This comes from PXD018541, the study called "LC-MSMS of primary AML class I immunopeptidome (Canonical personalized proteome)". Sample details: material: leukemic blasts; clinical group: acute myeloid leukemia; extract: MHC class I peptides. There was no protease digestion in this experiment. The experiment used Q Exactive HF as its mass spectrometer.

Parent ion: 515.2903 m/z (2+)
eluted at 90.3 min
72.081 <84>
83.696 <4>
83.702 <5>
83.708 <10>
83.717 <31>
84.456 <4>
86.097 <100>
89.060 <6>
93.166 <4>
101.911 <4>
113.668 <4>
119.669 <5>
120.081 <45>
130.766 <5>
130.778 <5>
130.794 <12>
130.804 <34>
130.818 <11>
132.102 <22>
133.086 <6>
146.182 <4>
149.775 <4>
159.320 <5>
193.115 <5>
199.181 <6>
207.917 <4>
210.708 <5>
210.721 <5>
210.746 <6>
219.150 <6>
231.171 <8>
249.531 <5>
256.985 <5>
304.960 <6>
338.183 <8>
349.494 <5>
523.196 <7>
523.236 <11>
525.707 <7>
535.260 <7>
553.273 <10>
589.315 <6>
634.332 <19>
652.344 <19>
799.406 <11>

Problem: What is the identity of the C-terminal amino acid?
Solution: Leucine or isoleucine [L/I].

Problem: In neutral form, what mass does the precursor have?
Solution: It is 1028.566 Da, since (m/z − 1.00728) × 2 gives that value.

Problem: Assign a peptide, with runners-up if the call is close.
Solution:
  SHINTVFVL (firm, 99%)

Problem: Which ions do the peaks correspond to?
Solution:
- y(1), 132.102
- y(2), 231.171
- b(3), 338.183
- b(5), 553.273
- b(6), 652.344
- b(7), 799.406
- b(5)-H2O, 535.260
- b(6)-H2O, 634.332
- Imm-V, 72.081
- Imm-L/I, 86.097
- Imm-F, 120.081

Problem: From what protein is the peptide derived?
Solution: Guanylate cyclase soluble subunit beta-1 (GUCY1B1, Q02153), residues 270 to 278.